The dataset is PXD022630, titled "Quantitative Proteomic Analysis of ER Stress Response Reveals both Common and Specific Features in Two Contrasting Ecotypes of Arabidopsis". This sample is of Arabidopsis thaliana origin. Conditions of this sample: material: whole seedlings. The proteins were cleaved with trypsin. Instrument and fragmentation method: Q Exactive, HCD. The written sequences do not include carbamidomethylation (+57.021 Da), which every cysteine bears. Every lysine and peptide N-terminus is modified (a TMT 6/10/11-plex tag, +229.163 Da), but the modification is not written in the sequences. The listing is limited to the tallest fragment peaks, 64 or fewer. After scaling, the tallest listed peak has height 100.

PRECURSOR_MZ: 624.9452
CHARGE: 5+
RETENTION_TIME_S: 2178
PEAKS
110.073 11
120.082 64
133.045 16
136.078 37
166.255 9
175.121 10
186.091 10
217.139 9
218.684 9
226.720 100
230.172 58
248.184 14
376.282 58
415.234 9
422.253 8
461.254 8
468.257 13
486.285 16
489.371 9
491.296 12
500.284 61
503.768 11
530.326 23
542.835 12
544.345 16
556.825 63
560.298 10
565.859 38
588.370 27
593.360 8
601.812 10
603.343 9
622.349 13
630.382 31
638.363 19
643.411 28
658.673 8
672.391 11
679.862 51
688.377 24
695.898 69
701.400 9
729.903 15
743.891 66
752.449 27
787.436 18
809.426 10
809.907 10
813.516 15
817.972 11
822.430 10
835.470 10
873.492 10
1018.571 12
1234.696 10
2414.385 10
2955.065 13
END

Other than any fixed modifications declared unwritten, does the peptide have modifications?
No, none.

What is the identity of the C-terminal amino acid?
K, that is, lysine.

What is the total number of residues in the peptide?
It has 21 residues.

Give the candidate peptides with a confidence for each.
RVEDAAQLMDQMIMEGQKPDK
Posterior probability: 99%

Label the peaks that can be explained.
* 186.091 = internal-GQ
* 230.172 = whole tag
* 376.282 = y1
* 500.284 = b7^2+
* 556.825 = b8^2+
* 565.859 = y6^2+
* 588.370 = y3
* 622.349 = b9^2+
* 630.382 = y7^2+
* 672.391 = internal-EGQK
* 679.862 = b10^2+
* 695.898 = y8^2+
* 743.891 = b11^2+
* 752.449 = y9^2+
* 809.426 = b12^2+
* 817.972 = y10^2+
* 873.492 = y11-NH3^2+